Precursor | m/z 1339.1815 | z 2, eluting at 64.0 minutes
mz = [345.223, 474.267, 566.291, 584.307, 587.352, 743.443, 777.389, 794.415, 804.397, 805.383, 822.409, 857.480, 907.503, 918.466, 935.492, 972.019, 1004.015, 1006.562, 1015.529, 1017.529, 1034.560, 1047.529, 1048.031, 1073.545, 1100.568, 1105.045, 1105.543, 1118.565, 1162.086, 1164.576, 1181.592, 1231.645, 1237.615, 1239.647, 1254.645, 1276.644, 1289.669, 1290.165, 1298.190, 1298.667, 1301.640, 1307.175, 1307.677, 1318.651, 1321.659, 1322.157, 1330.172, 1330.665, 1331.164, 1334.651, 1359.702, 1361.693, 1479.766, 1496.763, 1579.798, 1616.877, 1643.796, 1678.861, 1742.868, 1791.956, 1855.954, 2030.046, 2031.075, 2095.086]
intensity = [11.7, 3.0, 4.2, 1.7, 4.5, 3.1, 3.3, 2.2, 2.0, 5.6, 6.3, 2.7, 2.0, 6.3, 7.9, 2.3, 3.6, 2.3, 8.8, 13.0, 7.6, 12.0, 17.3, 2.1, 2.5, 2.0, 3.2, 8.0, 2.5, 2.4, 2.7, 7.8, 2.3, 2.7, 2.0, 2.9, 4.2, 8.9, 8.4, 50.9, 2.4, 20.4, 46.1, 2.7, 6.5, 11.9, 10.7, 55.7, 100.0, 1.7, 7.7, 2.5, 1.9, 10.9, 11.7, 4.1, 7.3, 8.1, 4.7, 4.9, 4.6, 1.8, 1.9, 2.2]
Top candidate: not identified
Precursor neutral mass: 2676.348 Da

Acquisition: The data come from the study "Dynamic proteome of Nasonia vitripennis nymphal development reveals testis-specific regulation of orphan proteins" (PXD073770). Origin (species): Nasonia vitripennis. The digesting enzyme was trypsin. Note that the instrument was Q Exactive HF.